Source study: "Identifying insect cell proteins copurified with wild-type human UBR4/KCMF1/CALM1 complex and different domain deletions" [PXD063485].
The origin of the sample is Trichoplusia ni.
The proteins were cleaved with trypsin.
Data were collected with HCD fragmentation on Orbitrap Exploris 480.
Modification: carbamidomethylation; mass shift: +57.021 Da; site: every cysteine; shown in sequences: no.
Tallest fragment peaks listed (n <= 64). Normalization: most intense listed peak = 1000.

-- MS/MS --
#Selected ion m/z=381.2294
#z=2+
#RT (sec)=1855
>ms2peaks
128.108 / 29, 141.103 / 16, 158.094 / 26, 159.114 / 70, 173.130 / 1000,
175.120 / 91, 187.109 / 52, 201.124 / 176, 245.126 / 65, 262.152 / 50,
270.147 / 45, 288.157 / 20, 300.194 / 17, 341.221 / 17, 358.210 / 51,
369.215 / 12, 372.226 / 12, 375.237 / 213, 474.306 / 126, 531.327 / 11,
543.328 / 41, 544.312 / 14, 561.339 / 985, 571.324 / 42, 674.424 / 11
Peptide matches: {"SLSVSIR": "50%", "SISVSLR": "50%"}
Precursor neutral mass: 760.444 Da
Assigned peaks for the leading candidate:
- y1, 175.120
- y3, 375.237
- y4, 474.306
- y5, 561.339
- y6, 674.424
- b2, 201.124
- b3, 288.157
- y1-NH3, 158.094
- y3-NH3, 358.210
- y5-H2O, 543.328
- y5-NH3, 544.312
- b3-H2O, 270.147
- b4-H2O, 369.215
- a2, 173.130
- p-H2O++, 372.226
- int SV-CO, 159.114
- int SV, 187.109
- int LSV, 300.194